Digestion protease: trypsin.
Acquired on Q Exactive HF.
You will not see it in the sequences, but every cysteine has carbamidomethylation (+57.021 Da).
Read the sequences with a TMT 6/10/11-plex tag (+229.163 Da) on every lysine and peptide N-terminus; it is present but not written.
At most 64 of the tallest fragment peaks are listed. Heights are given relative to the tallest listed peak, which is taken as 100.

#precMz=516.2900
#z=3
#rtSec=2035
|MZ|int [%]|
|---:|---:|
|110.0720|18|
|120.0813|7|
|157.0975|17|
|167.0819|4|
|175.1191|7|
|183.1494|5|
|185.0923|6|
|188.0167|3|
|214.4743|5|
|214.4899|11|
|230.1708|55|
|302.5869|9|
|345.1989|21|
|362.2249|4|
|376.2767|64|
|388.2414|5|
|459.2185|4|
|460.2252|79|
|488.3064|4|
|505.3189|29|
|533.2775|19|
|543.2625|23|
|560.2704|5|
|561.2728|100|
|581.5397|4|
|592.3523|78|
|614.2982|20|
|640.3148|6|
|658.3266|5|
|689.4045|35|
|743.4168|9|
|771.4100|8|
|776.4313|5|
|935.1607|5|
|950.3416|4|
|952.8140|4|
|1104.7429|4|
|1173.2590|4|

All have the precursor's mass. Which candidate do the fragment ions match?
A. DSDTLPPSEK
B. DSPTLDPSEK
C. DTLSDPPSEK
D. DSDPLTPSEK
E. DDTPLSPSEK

DDTPLSPSEK, choice E. b and y ion matches: 5 for A, 6 for B, 5 for C, 5 for D and 10 for E.

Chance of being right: 90%
Assignments: 157.0975 = int. SP-CO; 167.0819 = int. SP-H2O; 185.0923 = int. SP; 230.1708 = whole tag; 345.1989 = b1; 376.2767 = y1; 460.2252 = b2; 505.3189 = y2; 533.2775 = a3; 543.2625 = b3-H2O; 561.2728 = b3; 592.3523 = y3; 640.3148 = b4-H2O; 658.3266 = b4; 689.4045 = y4; 743.4168 = a5; 771.4100 = b5; 776.4313 = y5